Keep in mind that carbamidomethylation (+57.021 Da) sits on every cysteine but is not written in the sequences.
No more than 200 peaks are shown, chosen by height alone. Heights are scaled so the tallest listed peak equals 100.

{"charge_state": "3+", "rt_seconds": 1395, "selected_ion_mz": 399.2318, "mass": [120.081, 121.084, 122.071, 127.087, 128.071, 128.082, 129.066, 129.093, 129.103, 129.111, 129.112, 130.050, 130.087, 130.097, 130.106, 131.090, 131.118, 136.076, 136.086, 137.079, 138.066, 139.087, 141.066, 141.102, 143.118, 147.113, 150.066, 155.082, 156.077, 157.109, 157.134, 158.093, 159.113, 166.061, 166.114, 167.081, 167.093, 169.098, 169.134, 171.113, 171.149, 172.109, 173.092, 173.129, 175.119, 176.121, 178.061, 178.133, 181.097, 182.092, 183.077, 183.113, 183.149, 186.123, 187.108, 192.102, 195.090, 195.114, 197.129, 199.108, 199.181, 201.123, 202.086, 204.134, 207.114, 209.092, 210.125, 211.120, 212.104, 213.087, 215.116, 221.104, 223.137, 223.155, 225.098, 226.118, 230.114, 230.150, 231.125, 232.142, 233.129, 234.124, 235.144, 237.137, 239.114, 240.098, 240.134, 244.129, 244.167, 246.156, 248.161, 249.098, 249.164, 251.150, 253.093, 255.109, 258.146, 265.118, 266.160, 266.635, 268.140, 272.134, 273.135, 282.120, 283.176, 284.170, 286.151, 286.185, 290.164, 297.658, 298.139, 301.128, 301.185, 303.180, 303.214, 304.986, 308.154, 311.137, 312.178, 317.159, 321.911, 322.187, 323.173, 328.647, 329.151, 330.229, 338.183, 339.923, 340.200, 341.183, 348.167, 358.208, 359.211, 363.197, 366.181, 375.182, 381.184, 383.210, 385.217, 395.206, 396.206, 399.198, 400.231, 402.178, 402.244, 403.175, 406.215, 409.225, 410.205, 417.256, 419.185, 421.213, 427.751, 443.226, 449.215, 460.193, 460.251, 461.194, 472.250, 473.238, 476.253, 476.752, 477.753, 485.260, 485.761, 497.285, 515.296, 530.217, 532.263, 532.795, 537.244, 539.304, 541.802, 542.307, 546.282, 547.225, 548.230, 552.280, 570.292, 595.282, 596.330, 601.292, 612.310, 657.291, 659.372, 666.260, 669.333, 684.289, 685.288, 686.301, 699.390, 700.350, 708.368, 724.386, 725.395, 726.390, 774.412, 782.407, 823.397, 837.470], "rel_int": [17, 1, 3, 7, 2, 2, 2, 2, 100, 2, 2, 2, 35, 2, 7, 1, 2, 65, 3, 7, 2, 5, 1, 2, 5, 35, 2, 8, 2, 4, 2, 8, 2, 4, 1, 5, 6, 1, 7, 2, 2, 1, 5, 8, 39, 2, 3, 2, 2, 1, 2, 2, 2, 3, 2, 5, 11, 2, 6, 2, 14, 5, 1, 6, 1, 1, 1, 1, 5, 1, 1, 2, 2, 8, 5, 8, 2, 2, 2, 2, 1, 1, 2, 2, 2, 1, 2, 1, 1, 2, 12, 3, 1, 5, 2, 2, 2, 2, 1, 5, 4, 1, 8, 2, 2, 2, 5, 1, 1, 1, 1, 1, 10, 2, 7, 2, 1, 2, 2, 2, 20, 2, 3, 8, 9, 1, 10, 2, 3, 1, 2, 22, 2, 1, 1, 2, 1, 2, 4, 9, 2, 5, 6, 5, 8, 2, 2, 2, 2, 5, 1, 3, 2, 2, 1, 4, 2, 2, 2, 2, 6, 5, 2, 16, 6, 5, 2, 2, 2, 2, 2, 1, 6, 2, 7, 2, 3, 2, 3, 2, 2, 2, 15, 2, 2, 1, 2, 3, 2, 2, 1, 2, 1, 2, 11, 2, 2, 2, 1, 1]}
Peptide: LLDRKPN(deam)GPGK
Reliability: confident, 99%
Lower-ranked matches: none found
Precursor mass error: +1.3 ppm; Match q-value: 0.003; Taxon: Treponema denticola
Annotated peaks: [(129.10, "y1-H2O"), (129.11, "imm(R)"), (130.09, "y1-NH3"), (131.09, "y1-NH3 iso1"), (147.11, "y1"), (186.12, "y2-H2O"), (187.11, "y2-NH3"), (199.18, "a2"), (204.13, "y2"), (212.10, "int. GPG"), (283.18, "y3-H2O"), (301.19, "y3"), (340.20, "y4-H2O"), (341.18, "y4-NH3"), (358.21, "y4"), (359.21, "y4 iso1"), (385.22, "int. LDR"), (400.23, "int. DRK"), (427.75, "y8(2+)"), (473.24, "y5"), (476.25, "y9-H2O(2+)"), (476.75, "y9-H2O(2+) iso1"), (485.26, "y9(2+)"), (485.76, "y9(2+) iso1"), (497.29, "int. DRKP"), (532.80, "y10-H2O(2+)"), (541.80, "y10(2+)"), (542.31, "y10(2+) iso1"), (570.29, "y6")]

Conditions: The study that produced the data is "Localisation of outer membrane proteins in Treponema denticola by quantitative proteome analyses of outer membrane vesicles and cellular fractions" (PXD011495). Origin (species): Treponema denticola ATCC 35405. Label-free proteomics of Treponema denticola outer membrane vesicles and cellular fractions to localise outer membrane proteins and lipoproteins. Whole cell samples are compared with other fractions across replicates. The sample: strain: ATCC 35405. Enzymatic digestion was performed using trypsin. Measured on Q Exactive (HCD).